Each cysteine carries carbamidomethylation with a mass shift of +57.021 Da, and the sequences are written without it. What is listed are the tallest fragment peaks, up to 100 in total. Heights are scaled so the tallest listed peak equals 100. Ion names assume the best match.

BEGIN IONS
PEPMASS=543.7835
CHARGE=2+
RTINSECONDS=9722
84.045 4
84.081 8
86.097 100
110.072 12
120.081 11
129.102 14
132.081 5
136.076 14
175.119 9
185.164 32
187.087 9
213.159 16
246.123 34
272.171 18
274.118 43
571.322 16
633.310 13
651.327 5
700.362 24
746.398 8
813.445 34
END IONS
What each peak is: immonium E-H2O at 84.045; immonium L/I at 86.097; y1 at 175.119; a2 at 246.123; y2 at 272.171; b2 at 274.118; y5 at 571.322; y6 at 700.362; y7 at 813.445
Top candidate: SWLEGLEPR, 0.99
Modified residues: none
Calculated mass: 1085.5506 Da
Precursor mass error: +1.7 ppm
Bond coverage: 5 of 8
From protein: Arginine deiminase (arcA, Q88P52)
Observed mass: 1085.552 Da
Order not fixed by the main ion series: S1-W2, G5-E7

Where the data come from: Source organism: Pseudomonas putida KT2440. Recorded for this sample: strain: PaW85 (KT2440 isogenic); material: whole cells; genotype: wild type; medium: M9 glucose + casamino acids; time: mid-log phase. Protease used: trypsin. The mass spectrometer was LTQ Orbitrap XL.